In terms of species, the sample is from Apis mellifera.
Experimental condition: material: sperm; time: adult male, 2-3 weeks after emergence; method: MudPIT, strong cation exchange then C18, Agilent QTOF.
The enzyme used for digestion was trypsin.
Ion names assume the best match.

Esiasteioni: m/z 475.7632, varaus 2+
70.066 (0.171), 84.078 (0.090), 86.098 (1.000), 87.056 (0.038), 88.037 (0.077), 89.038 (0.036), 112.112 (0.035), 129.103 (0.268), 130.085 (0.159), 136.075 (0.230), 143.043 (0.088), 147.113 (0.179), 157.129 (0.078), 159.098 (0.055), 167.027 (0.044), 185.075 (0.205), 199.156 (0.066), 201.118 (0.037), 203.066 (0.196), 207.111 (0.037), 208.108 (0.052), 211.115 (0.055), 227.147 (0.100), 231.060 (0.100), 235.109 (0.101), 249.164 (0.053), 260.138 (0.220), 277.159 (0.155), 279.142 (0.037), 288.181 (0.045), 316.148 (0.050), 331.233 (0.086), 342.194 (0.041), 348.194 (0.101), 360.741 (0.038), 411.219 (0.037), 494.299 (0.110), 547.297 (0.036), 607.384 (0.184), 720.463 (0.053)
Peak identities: 147.113 = y1, 331.233 = y3, 494.299 = y4, 607.384 = y5, 720.463 = y6, 360.741 = y6(2+), 231.060 = b2, 129.103 = y1-H2O, 130.085 = y1-NH3, 88.037 = a1, 203.066 = a2, 316.148 = a3, 207.111 = YA-CO internal, 235.109 = YA internal, 249.164 = LY-CO internal, 277.159 = LY internal, 348.194 = LYA internal, 84.078 = immonium K-NH3, 86.098 = immonium L/I, 136.075 = immonium Y
Proposed peptides:
#1 DDILYALK - 99%
Modifications: none; Formula: C44H71N9O14; Error: -0.2 ppm; Backbone bonds with an ion: 5 of 7; Taxon: Apis mellifera; Precursor neutral mass: 949.512 Da